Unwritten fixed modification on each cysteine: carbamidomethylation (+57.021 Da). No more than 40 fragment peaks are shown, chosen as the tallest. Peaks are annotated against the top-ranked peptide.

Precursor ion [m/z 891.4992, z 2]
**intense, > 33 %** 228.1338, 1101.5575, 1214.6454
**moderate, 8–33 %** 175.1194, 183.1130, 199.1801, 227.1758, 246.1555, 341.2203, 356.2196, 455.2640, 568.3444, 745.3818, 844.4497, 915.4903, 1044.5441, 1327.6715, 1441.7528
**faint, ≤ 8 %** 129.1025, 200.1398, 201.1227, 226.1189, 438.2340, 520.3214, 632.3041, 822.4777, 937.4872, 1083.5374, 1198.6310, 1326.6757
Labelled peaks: 1101.5575 y11+, 228.1338 b2+, 1214.6454 y12+, 199.1801 int(LL-CO), 227.1758 int(LL), 175.1194 y1+, 341.2203 b3+, 745.3818 y7+, 1441.7528 y14+, 1044.5441 y10+, 915.4903 y9+, 568.3444 b5+, 246.1555 y2+, 844.4497 y8+, 455.2640 b4+, 632.3041 y6+, 200.1398 a2+, 1083.5374 y11-H2O+, 438.2340 b4-NH3+
Best hit: LNLNLLGEAVLGEAEAR
Certainty: 0.90
PTMs: none; Chemical formula: C77H132N22O26; Calculated mass: 1780.9683 Da; Error: +8.7 ppm; Intensity explained: 82%; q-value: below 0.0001; Residues whose order the peaks leave open: L1-N2, G12-E15

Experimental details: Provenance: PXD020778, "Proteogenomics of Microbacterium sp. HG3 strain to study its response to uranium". The specimen is from Microbacterium sp. Sample conditions: strain: HG3. The protease here was trypsin. For these measurements the instrument was Q Exactive HF.